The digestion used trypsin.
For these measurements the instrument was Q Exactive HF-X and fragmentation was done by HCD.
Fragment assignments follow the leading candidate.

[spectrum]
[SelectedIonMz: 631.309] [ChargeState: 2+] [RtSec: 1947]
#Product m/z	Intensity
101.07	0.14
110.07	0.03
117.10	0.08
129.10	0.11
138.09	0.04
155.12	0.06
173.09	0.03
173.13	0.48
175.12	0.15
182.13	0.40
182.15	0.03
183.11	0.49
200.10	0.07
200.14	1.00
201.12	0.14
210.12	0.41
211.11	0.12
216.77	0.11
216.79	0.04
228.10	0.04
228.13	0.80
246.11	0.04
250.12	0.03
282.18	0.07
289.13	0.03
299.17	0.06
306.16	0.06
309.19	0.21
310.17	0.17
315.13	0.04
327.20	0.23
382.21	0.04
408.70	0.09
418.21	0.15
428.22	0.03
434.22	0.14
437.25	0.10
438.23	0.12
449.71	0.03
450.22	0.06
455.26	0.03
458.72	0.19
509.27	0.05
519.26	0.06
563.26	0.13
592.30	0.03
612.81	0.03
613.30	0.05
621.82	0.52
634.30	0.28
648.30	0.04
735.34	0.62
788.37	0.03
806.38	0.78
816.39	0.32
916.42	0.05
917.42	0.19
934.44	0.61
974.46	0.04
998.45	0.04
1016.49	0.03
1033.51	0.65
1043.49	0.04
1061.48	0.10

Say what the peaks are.
250.12 -> y2, 418.21 -> y4, 519.26 -> y5, 648.30 -> y6, 816.39 -> y8, 408.70 -> y8++, 974.46 -> y10, 1061.48 -> y11, 201.12 -> b2, 129.10 -> y1-H2O, 450.22 -> y9-H2O++, 1043.49 -> y11-H2O, 183.11 -> b2-H2O, 428.22 -> b5-H2O, 173.13 -> a2

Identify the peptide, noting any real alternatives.
1. SISGTPAETPACK 99%
Likely also present: QVVQATAEQMR [z=2] - 175.12 -> y1, 228.13 -> b2, 306.16 -> y2, 327.20 -> b3, 434.22 -> y3, 455.26 -> b4, 563.26 -> y4, 634.30 -> y5, 735.34 -> y6, 806.38 -> y7, 934.44 -> y8, 1033.51 -> y9